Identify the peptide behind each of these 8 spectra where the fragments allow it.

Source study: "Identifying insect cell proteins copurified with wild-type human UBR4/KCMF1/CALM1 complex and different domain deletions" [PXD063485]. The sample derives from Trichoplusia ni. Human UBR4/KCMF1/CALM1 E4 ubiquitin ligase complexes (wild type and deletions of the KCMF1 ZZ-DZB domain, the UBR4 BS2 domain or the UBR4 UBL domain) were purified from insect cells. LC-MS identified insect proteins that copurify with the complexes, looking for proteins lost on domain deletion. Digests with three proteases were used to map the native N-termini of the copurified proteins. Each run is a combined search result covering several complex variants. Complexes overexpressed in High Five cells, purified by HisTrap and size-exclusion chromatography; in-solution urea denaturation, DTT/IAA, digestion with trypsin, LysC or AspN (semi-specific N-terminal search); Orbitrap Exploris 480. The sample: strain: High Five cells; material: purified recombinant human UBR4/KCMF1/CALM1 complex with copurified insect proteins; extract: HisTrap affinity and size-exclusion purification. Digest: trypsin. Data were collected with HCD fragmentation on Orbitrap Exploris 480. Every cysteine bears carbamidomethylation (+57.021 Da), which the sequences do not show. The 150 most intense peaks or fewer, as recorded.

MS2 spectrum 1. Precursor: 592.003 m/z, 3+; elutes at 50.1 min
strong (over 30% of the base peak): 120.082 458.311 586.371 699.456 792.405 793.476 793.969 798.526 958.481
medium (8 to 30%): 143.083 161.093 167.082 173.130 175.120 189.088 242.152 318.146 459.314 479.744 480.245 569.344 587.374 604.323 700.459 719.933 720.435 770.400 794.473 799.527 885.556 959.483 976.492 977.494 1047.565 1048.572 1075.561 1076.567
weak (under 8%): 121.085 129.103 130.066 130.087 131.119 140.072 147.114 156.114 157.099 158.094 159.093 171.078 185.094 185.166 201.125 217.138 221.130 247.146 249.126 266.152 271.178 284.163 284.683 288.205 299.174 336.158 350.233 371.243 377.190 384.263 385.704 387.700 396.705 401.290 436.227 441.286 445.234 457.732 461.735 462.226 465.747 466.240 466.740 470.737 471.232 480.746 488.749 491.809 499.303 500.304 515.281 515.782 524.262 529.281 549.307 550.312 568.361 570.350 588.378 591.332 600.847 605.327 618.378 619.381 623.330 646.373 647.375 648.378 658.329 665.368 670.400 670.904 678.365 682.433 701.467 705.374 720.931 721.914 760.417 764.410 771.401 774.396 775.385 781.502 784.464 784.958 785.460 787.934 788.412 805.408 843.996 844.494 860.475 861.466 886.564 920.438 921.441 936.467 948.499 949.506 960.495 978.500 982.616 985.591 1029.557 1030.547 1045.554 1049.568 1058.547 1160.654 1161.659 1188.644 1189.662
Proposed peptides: not identified

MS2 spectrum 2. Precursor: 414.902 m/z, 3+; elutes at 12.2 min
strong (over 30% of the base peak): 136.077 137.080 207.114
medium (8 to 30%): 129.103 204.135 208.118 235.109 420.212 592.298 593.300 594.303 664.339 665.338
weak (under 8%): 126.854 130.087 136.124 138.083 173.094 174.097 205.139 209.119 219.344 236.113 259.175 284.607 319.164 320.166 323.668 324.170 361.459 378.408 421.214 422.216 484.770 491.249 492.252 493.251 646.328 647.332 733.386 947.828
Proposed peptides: no confident match

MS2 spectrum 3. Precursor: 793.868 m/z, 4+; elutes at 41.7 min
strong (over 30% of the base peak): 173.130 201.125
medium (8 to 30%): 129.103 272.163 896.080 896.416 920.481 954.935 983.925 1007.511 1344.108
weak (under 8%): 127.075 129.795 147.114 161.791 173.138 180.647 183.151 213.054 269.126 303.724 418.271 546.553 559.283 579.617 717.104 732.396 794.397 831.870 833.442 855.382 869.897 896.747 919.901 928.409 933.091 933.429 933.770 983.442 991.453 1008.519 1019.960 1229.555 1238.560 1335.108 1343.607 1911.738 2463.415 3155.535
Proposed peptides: unknown

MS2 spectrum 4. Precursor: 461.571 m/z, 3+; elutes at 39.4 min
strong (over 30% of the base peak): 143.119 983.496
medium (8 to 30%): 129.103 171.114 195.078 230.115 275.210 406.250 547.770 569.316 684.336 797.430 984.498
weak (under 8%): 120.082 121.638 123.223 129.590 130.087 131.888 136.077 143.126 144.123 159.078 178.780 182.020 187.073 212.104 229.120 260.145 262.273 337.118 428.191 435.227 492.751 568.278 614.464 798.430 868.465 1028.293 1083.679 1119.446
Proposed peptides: no confident match

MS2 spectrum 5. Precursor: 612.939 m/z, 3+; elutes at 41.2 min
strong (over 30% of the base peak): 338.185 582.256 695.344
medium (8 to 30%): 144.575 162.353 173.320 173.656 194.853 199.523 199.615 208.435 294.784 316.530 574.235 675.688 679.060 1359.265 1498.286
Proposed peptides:
- NPFDHVTDTDIDEYR: 0.60
- another sequence or form: 0.40
Peaks accounted for: y2 at 338.185 | y4 at 582.256 | y5 at 695.344

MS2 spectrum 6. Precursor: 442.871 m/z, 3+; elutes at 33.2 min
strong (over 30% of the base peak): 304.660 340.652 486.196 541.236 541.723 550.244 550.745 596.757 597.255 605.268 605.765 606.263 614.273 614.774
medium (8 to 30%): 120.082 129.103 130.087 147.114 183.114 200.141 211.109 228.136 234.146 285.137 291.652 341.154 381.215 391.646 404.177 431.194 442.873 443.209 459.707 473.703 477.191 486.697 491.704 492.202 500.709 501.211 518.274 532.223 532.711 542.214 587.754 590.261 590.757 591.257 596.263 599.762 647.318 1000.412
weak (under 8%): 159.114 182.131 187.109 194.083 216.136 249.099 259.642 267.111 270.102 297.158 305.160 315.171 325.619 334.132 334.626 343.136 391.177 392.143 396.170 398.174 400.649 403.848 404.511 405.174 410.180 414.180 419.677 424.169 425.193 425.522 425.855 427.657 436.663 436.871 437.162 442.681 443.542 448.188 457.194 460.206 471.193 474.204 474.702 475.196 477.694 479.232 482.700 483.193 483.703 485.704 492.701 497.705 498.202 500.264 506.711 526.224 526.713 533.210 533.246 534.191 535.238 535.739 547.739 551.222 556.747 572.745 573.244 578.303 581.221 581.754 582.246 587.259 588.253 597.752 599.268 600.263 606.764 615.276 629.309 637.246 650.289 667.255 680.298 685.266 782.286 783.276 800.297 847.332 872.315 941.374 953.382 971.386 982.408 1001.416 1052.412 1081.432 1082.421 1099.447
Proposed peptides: no peptide assigned

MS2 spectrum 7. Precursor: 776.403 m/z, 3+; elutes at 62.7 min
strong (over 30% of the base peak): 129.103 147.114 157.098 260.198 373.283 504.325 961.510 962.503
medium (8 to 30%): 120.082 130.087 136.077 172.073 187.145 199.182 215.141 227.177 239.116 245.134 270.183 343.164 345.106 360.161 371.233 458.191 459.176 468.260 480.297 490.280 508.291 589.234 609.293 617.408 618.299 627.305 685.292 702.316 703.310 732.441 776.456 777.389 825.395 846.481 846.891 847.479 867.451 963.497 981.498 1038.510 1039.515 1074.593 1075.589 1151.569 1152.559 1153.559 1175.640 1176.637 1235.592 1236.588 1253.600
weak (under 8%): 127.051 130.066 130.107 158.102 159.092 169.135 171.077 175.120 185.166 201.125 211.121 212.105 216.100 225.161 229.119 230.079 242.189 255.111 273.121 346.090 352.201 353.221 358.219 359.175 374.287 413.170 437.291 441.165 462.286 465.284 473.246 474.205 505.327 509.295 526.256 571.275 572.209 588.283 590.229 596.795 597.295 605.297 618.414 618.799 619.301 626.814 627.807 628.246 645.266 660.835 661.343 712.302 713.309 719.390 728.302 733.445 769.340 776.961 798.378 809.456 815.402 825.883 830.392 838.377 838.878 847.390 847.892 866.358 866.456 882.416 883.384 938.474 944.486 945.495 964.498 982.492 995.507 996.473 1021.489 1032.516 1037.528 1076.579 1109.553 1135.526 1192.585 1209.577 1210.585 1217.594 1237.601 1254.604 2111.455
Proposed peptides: unknown

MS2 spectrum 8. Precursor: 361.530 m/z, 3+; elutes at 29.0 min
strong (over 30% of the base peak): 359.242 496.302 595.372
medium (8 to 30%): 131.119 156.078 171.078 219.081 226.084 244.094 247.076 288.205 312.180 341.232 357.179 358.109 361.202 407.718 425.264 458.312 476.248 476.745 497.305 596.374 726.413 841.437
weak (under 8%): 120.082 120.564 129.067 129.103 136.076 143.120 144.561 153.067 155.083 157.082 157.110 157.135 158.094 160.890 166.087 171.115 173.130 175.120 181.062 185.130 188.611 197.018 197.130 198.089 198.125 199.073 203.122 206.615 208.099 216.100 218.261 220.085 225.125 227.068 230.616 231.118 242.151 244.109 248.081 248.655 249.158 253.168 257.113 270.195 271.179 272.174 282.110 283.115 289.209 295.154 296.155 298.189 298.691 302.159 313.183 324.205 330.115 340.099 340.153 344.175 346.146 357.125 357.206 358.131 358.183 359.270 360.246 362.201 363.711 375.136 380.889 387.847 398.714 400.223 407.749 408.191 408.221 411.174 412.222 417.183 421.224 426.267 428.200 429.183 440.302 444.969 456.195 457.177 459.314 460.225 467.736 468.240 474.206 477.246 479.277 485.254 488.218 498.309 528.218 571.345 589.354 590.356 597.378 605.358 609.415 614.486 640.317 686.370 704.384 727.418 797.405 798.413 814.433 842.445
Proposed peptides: unidentified